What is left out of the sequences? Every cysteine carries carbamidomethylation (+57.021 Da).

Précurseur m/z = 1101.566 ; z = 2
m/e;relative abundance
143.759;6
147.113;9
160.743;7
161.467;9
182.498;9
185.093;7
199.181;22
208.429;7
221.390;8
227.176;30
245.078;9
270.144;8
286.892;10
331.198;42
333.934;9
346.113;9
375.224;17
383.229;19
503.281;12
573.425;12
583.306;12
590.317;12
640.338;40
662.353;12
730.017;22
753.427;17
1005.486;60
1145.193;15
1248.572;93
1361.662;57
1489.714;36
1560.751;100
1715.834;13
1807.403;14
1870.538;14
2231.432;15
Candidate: LISSLQAQLDQSEQASQLDK (99%)
Modifications: none
Molecular formula: C92H156N26O36
Intensity explained: 59%
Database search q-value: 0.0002
Neutral mass: 2201.117 Da
Fragment assignments:
y1	147.11
y3	375.22
y4	503.28
y5	590.32
y9	1005.49
y11	1248.57
y12	1361.66
y13	1489.71
y14	1560.75
b2	227.18
b4-H2O	383.23
a2	199.18

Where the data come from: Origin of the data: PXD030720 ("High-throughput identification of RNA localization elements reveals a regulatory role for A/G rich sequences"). The sample under study is from Mus musculus. Experimental condition: material: RNA pull-down eluate from differentiated neuronal cell lysate; extract: desthiobiotinylated RNA affinity purification. Proteins were subjected to digestion with trypsin. Spectra from Q Exactive HF. Note that fragments of known charge are reported as if singly charged.